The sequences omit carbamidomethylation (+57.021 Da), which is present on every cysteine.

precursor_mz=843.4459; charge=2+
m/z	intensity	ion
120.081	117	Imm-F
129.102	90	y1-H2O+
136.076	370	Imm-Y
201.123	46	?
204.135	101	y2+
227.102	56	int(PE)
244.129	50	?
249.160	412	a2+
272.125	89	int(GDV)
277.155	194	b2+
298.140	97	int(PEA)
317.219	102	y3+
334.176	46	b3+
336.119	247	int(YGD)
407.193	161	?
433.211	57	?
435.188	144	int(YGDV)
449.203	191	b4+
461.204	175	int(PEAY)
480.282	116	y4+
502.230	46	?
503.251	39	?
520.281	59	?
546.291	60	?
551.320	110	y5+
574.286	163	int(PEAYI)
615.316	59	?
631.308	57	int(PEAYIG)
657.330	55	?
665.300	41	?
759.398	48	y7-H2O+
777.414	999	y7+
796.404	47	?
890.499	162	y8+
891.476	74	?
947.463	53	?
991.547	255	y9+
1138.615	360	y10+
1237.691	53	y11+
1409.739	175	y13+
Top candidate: IYGDVFTIPEAYIGK
Probability correct: 99%
Mods: none | Molecular formula: C81H120N16O23 | Calculated mass: 1684.8712 Da | Mass error: +3.6 ppm | Intensity explained: 85% | Backbone bonds with an ion: 11 of 14 | From protein: Tryptophan--tRNA ligase (trpS, B0MA28) | Species: Anaerostipes caccae | Order not shown by the fragments: I1-Y2, P9-E10, G14-K15

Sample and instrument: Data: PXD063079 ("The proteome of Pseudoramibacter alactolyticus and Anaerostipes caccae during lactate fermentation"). The study's record names Anaerostipes caccae and Pseudoramibacter alactolyticus. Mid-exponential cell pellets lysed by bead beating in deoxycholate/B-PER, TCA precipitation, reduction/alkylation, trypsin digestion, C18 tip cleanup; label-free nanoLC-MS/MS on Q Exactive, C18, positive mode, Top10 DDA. The sample: material: cells; time: mid-exponential phase. Peptides were generated by digestion with trypsin. Recorded with HCD fragmentation (instrument: Q Exactive).